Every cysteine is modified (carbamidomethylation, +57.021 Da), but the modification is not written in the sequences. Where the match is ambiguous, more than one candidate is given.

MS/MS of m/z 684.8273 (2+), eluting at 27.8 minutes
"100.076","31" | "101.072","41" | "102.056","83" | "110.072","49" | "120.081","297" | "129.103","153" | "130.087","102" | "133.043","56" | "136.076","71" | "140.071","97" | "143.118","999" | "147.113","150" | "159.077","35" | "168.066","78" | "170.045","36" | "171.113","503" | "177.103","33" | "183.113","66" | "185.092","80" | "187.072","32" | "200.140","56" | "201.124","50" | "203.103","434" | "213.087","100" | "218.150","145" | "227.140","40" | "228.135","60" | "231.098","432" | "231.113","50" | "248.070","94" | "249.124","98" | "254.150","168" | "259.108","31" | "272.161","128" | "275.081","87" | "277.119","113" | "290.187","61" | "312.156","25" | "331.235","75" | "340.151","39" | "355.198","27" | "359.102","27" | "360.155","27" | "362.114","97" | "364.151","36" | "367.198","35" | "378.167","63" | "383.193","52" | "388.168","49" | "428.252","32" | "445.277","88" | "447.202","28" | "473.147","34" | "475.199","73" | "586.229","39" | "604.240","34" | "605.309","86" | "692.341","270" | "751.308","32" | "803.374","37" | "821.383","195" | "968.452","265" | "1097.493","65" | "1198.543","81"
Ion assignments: 147.113 y1 +K, 218.150 y2 +A, 331.235 y3 +L, 445.277 y4 +N, 605.309 y5 +C, 692.341 y6 +S, 821.383 y7 +E, 968.452 y8 +F, 1097.493 y9 +E, 1198.543 y10 +T, 171.113 b2 +AV, 272.161 b3 +T, 129.103 y1-H2O, 130.087 y1-NH3, 200.140 y2-H2O, 201.124 y2-NH3, 428.252 y4-NH3, 803.374 y7-H2O, 254.150 b3-H2O, 383.193 b4-H2O, 143.118 a2, 203.103 int(TE-CO), 213.087 int(TE-H2O), 228.135 int(NL), 231.098 int(TE), 248.070 int(SC), 249.124 int(EF-CO), 259.108 int(EF-H2O), 275.081 int(CN), 277.119 int(EF), 360.155 int(TEF-H2O), 362.114 int(SCN), 364.151 int(FES), 378.167 int(TEF), 388.168 int(CNL), 475.199 int(SCNL), 102.056 E immonium, 120.081 F immonium, 133.043 C(cam) immonium
Best hit: AVTEFESCNLAK (high, 99%)
Mods: only the fixed ones; Elemental formula: C58H93N15O21S; Calculated monoisotopic mass: 1367.6391 Da; Precursor mass error: +0.7 ppm; Intensity explained: 84%; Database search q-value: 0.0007; Protein: Transferrin (O97966); Organism: Equus caballus; Stretches of unproven order: A1-V2

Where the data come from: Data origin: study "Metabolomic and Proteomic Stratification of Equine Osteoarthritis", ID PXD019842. The sample analysed here came from Equus caballus. Peptides were produced with trypsin as the protease. Analysis was carried out on Q Exactive.